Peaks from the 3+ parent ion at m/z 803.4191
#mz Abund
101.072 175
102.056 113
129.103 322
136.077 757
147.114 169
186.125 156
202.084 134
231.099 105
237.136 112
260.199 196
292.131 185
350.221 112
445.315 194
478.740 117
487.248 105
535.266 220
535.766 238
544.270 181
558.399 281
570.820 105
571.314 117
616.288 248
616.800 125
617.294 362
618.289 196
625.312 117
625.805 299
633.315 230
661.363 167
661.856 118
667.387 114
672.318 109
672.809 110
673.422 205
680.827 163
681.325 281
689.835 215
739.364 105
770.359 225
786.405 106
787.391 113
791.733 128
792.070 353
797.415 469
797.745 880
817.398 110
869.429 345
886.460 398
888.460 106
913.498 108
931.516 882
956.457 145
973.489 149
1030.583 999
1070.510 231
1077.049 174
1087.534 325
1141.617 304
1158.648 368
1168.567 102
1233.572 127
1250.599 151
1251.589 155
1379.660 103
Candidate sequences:
#1 QQGRYPGVSNYQVEEDIGKLK [almost certain]
PTMs: none; Calculated monoisotopic mass: 2407.2132 Da; Error: +9.2 ppm; Explained intensity: 86%; Bonds covered: 13 of 20; From protein: NEDD8-activating enzyme E1 regulatory subunit (NAE1, Q13564); Species: Homo sapiens; Measured neutral mass: 2407.235 Da
Fragment assignments:
101.072,a1
102.056,Imm-E
129.103,y1-18
136.077,Imm-Y
147.114,y1
186.125,GK internal
202.084,SN internal
260.199,y2
292.131,YQ internal
445.315,y4
478.740,b9-17^2
487.248,b9^2
535.266,b10-18^2
535.766,b10-18^2 M+1
544.270,b10^2
558.399,y5
570.820,y10-18^2
571.314,y10-17^2
616.288,b5-17
616.800,b11-18^2
617.294,b11-17^2
618.289,PGVSNY internal
625.805,b11^2
633.315,b5
661.363,y11^2
673.422,y6
680.827,b12-18^2
681.325,b12-17^2
689.835,b12^2
739.364,b13^2
770.359,b7-17
787.391,b7
797.415,prec-18^3
797.745,prec-17^3
869.429,b8-17
886.460,b8
888.460,y16^2
913.498,y8-18
931.516,y8
956.457,b9-17
973.489,b9
1030.583,y9
1070.510,b10-17
1087.534,b10
1141.617,y10-17
1158.648,y10
1233.572,b11-17
1250.599,b11

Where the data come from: The origin of the sample is Homo sapiens. Experimental condition: extract: whole proteome; method: triplex SILAC (light/medium/heavy), basic reversed-phase fractionation, Q Exactive; silac mix: light DMSO, medium lenalidomide 1 uM, heavy lenalidomide 10 uM; fraction: 23. The digesting enzyme was trypsin. MS2 fragmentation method: HCD.